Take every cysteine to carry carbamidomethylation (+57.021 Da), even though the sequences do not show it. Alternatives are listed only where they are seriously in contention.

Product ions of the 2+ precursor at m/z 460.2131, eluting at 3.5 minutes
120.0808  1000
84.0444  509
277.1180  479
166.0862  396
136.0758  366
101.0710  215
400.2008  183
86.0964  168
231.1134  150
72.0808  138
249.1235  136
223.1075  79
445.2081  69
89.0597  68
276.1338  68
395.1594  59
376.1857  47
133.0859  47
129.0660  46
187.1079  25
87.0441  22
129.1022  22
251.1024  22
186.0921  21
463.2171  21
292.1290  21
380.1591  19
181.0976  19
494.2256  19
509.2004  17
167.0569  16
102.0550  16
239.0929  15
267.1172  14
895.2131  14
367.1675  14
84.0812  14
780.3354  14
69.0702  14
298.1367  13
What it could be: {"FEVSYQF": "90%"}
PTMs: none
Molecular formula: C45H58N8O13
Share of listed intensity explained: 79%
Cleavages seen: 4 of 6
Measured neutral mass: 918.412 Da
Fragment ions:
120.0808  1000 immonium F
84.0444  509 immonium E-H2O
277.1180  479 b2
166.0862  396 y1
136.0758  366 immonium Y
101.0710  215 immonium Q
400.2008  183 ?
86.0964  168 ?
231.1134  150 ?
72.0808  138 immonium V
249.1235  136 a2
223.1075  79 int. SY-CO
445.2081  69 b4-H2O
89.0597  68 ?
276.1338  68 y2-H2O
395.1594  59 ?
376.1857  47 b3
133.0859  47 ?
129.0660  46 ?
187.1079  25 int. VS
87.0441  22 ?
129.1022  22 ?
251.1024  22 int. SY
186.0921  21 ?
463.2171  21 b4
292.1290  21 int. YQ
380.1591  19 ?
181.0976  19 ?
494.2256  19 ?
509.2004  17 ?
167.0569  16 ?
102.0550  16 immonium E
239.0929  15 ?
267.1172  14 ?
895.2131  14 ?
367.1675  14 ?
84.0812  14 ?
780.3354  14 ?
69.0702  14 ?
298.1367  13 ?

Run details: Peptides were generated by digestion with trypsin.